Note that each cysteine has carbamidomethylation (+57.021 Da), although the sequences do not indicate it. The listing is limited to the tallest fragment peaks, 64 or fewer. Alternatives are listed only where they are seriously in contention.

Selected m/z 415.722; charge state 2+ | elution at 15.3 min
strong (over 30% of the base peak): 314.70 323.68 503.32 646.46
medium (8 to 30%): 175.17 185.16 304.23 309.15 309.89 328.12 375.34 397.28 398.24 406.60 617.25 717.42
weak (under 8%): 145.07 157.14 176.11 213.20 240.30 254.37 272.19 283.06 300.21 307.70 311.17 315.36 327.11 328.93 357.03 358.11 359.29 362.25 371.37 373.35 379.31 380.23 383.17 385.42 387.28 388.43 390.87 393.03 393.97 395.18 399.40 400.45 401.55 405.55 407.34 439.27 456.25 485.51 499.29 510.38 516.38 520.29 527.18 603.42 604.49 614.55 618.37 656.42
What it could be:
  LAE(+14.02)QAER (confidence 0.90)
Modifications: methylation on E3 | Monoisotopic mass: 829.4294 Da | Share of listed intensity explained: 65% | Bonds covered: 6 of 6 | Precursor neutral mass: 829.429 Da | Residues the ladder does not order: none
Peak annotations:
175.17 y1
185.16 b2
304.23 y2
314.70 y5-H2O++
323.68 y5++
328.12 b3
375.34 y3
406.60 prec-H2O++
456.25 b4
503.32 y4
510.38 b5-NH3
646.46 y5
656.42 b6
717.42 y6

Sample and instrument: Species sampled: Verticillium longisporum. Experimental condition: strain: Vl43; material: culture supernatant (exoproteome); medium: simulated xylem medium; time: 4 days in test medium after 4 days pre-culture. Digest: trypsin. Data were collected with CID fragmentation on LTQ Orbitrap Velos. Fragment masses are of low resolution, good to about 0.5 m/z.